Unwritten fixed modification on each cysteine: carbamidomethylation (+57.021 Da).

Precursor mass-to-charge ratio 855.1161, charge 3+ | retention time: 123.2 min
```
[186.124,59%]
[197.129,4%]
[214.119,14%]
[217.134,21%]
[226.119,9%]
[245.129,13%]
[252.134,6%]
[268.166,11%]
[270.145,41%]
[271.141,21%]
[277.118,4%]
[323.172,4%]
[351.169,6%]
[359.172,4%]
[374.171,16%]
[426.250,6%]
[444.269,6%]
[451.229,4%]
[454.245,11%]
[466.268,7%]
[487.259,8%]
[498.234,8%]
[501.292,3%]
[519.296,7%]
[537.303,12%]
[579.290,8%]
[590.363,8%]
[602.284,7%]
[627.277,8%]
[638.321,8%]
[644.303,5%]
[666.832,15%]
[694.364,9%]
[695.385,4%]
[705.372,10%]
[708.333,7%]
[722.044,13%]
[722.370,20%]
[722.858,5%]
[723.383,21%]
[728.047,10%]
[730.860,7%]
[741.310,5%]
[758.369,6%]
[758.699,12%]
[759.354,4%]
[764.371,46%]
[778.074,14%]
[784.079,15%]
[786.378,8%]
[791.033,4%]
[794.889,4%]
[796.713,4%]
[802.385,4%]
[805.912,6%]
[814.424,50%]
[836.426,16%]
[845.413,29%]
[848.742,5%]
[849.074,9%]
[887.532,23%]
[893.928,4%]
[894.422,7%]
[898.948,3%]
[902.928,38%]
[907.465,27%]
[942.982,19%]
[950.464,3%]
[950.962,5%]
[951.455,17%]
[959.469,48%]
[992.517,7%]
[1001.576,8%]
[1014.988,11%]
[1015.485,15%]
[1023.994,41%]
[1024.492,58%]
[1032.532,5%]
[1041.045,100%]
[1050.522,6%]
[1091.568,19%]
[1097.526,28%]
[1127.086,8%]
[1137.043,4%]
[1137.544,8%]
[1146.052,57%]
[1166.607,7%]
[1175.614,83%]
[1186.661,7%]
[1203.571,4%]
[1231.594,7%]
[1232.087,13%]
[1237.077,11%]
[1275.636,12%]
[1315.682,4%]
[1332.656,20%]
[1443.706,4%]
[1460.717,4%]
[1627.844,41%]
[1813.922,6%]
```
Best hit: HASGRAVAADSIRLNQPCLNLSGR
Match confidence: 0.60
Annotation: 1813.922 = y16+; 907.465 = y16++; 942.982 = y17++ +A; 992.517 = y18++ +V; 802.385 = y7-NH3+; 705.372 = y12-H2O++; 805.912 = y14-NH3++; 898.948 = y16-NH3++; 1275.636 = b13-NH3+; 638.321 = b13-NH3++
Probable second peptide in the scan: VGNPFELDTQQGPQVDKEQFER, 3+, precursor 854.41. Ions: 271.141 = b3+; 451.229 = y3+; 644.303 = b6+; 836.426 = y6+

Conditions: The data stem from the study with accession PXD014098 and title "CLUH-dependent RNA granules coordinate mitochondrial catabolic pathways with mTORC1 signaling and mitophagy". Species sampled: Mus musculus. The sample: material: primary hepatocytes; genotype: liver-specific Cluh knockout. The protease used was trypsin. Spectra were recorded on Q Exactive using HCD fragmentation.